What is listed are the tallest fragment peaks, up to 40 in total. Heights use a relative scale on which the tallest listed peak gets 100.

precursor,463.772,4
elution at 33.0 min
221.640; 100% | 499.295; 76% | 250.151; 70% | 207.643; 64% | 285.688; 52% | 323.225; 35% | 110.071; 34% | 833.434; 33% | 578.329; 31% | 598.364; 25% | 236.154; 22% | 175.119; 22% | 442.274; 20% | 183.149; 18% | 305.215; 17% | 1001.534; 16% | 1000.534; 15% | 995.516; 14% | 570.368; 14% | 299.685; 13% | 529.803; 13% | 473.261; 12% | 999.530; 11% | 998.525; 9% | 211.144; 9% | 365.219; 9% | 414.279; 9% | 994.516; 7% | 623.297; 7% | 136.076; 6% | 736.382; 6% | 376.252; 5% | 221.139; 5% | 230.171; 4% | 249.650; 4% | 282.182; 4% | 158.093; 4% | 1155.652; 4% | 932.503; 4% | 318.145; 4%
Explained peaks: 110.071: imm. H, 136.076: imm. Y, 221.640: b1^2, 299.685: b2^2, 305.215: whole tag, 414.279: a1, 442.274: b1, 529.803: b6-H2O^2, 570.368: a2, 578.329: y7^2, 598.364: b2, 1155.652: y7
Rank 1: (tmtpro)-HRVLYCEVPK(tmtpro) (confidence 40%); or anything else (confidence 60%)

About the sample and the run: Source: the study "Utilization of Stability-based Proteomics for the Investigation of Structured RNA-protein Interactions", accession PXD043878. Sample origin: Homo sapiens. Sample details: strain: LNCaP; material: nuclear lysate. Digestion protease: trypsin. The measurements used Orbitrap Exploris 480 as the mass spectrometer and HCD for fragmentation.